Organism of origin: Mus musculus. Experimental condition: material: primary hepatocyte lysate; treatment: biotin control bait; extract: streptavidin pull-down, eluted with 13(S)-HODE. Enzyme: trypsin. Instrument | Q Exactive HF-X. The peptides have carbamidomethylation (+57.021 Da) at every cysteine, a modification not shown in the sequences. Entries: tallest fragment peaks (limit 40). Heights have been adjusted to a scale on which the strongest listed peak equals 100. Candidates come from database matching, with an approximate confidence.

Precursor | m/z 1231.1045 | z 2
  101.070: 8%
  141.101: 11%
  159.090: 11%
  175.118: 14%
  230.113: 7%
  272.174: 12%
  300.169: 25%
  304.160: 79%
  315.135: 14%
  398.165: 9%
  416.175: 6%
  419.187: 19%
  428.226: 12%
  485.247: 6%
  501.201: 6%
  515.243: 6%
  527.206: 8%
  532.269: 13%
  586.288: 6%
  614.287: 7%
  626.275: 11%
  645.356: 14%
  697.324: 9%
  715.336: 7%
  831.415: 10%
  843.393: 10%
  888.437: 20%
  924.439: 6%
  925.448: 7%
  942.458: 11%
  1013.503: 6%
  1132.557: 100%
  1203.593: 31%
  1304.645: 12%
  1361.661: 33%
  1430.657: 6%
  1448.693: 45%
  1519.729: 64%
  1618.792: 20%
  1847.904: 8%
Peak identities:
175.118  y1
304.160  y2
419.187  y3
532.269  y4
645.356  y5
831.415  y7
888.437  y8
1132.557  y10
1203.593  y11
1304.645  y12
1361.661  y13
1448.693  y14
1519.729  y15
1618.792  y16
1847.904  y18
300.169  b2
428.226  b3
485.247  b4
614.287  b5
715.336  b6
843.393  b7
942.458  b8
1013.503  b9
515.243  y4-NH3
697.324  b6-H2O
272.174  a2
230.113  int(TQ)
416.175  int(QGET)
101.070  imm(Q)
159.090  imm(W)
ID: LWQGETQVASGTAPFGGEIIDER 99%
Modified residues: none
Chemical formula: C108H165N29O37
Error: +0.9 ppm
Bond coverage: 19 of 22
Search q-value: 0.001
Observed mass: 2460.194 Da
Specificity: one end was not made by the enzyme
Stretches of unproven order: L1-W2, P14-F15, G17-E18